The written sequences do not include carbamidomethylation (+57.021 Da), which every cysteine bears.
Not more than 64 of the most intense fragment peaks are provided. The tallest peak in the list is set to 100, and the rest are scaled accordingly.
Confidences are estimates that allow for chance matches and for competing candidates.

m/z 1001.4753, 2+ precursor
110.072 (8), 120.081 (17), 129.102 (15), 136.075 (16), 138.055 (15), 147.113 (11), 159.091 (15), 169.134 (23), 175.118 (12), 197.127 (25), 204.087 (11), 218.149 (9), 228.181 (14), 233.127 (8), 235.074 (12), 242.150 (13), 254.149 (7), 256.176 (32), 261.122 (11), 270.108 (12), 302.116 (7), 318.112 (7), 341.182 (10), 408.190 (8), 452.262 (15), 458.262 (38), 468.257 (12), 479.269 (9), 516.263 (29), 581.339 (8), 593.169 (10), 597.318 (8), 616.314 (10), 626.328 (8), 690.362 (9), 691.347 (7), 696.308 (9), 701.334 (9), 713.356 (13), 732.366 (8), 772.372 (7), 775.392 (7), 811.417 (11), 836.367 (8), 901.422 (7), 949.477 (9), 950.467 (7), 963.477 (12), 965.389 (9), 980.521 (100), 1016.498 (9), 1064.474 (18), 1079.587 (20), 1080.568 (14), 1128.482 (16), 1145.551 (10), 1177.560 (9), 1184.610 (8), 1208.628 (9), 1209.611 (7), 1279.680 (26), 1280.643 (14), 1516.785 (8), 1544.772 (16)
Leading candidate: SM[+15.9949]M[+15.9949]NGGLAEVPGLSFNFAK
Confidence in the match: 0.99
Elemental formula: C87H136N22O28S2
Precursor error: +1.2 ppm
Explained intensity: 28%
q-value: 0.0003
Source protein: Peroxisomal multifunctional enzyme type 2 (Hsd17b4, P51660)
Residues: 384-402
Peak annotations: 120.081 [imm F] | 129.102 [y1-H2O] | 147.113 [y1] | 218.149 [y2] | 235.074 [b2] | 242.150 [internal-GLA] | 254.149 [internal-VPG] | 318.112 [b3-CH4SO] | 593.169 [b6-NH3] | 626.328 [y5] | 713.356 [y6] | 980.521 [y9] | 1079.587 [y10] | 1208.628 [y11]

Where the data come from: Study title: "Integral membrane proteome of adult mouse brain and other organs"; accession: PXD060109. Origin (species): Mus musculus. Enzymatic digestion was performed using trypsin.